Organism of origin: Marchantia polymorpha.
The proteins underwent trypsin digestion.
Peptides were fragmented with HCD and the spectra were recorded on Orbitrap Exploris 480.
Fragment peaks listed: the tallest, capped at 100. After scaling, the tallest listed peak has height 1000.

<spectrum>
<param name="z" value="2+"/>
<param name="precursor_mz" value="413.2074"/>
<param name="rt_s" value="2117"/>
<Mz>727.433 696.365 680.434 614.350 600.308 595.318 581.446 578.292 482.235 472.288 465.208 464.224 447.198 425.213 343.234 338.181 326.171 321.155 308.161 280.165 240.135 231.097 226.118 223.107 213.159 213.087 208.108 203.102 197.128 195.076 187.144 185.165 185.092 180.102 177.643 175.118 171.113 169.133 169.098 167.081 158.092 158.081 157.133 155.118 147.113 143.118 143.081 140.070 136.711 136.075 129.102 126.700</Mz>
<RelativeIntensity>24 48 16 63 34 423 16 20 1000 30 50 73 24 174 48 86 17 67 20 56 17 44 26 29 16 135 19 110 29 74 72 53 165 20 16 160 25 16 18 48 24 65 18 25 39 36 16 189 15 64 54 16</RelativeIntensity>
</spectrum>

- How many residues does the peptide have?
  Peptide length = 7 residues.

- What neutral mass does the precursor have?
  (m/z − 1.00728) × 2 = 824.400 Da.

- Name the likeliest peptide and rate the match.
  1. ETLGSYR (99%)

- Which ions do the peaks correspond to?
  482.24: y4, 595.32: y5, 425.21: y3, 175.12: y1, 213.09: b2-18, 203.10: a2, 338.18: y2, 464.22: y4-18, 321.16: y2-17, 136.08: imm Y, 465.21: y4-17, 696.37: y6, 231.10: b2, 143.12: int. LG-28, 171.11: int. LG, 158.09: y1-17, 578.29: y5-17, 326.17: b3-18

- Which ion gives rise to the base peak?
  m/z 482.235 is identified as y4, representing the last 4 residues (GSYR), charge 1+.

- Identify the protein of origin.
  PH domain-containing protein (AXG93_2528s1070, A0A176WR14), residues 439 to 445 (other genes whose proteins hold it: 1).

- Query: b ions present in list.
  b2.

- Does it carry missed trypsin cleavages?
  Missed cleavages: none.